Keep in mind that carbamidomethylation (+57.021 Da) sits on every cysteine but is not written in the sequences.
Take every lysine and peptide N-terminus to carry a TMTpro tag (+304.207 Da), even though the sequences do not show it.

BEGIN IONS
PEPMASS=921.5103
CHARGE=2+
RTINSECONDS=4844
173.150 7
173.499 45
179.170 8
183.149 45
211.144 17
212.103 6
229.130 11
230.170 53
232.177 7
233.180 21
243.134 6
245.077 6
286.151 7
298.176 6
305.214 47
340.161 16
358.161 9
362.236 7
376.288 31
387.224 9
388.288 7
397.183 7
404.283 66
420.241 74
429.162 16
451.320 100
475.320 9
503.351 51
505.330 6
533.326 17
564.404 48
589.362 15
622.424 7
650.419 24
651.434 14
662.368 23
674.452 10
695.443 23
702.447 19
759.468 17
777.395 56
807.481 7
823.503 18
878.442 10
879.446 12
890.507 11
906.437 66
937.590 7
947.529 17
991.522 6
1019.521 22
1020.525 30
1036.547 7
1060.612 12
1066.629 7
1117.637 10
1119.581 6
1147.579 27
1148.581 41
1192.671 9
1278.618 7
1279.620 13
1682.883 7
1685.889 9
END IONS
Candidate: DLEDEIQMLK, 99%
PTMs: only the fixed ones
Elemental formula: C68[13C]14H138N14[15N]4O26S
Calculated monoisotopic mass: 1841.0101 Da
Share of listed intensity explained: 42%
Bond coverage: 9 of 9
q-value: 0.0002
Order not shown by the fragments: none
Explained peaks:
- 305.214: tag ion
- 358.161: LED internal
- 420.241: b1
- 451.320: y1
- 505.330: a2
- 533.326: b2
- 564.404: y2
- 662.368: b3
- 695.443: y3
- 777.395: b4
- 823.503: y4
- 878.442: a5
- 906.437: b5
- 991.522: a6
- 1019.521: b6
- 1119.581: a7
- 1147.579: b7
- 1278.618: b8

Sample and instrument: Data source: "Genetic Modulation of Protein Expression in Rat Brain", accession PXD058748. The sample comes from Rattus norvegicus. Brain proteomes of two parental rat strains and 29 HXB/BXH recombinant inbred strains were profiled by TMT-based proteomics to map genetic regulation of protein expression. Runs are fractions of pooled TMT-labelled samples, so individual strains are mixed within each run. Sample conditions: material: whole brain. The digestion used trypsin. Instrument = Orbitrap Fusion; fragmentation = HCD.